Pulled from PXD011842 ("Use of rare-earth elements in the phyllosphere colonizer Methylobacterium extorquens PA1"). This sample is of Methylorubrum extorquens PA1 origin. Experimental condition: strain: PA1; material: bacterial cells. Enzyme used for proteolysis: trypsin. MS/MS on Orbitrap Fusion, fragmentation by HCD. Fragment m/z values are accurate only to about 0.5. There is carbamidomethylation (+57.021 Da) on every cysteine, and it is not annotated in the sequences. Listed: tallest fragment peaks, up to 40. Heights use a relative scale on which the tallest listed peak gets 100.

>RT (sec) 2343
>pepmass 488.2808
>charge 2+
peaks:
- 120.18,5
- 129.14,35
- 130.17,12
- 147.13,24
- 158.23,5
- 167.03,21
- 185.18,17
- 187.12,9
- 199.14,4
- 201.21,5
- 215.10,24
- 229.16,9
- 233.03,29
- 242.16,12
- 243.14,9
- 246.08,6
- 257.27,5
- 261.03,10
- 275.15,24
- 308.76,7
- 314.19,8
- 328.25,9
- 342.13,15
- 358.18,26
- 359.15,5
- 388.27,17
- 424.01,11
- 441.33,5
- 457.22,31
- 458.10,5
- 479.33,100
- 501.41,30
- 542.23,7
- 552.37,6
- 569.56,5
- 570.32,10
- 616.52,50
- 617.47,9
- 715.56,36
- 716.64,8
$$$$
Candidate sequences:
- EMVDLLKK [99%]
Chemical formula: C43H78N10O13S
Backbone bonds with an ion: 7 of 7
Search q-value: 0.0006
From protein: NAD(P) transhydrogenase subunit beta (pntB, A0A1S1P869)
Protein positions: 332-339
Species: Methylorubrum extorquens
Residues the ladder does not order: none
Peak annotations:
ion	m/z
y1	147.13
y2	275.15
y3	388.27
y4	501.41
y5	616.52
y5++	308.76
y6	715.56
y6++	358.18
y7++	424.01
b2	261.03
y1-H2O	129.14
y2-H2O	257.27
b3-H2O	342.13
b4-H2O	457.22
b5-H2O	570.32
a2	233.03
prec-H2O++	479.33
b4-H2O iso1	458.10
y5 iso1	617.47
y6 iso1	716.64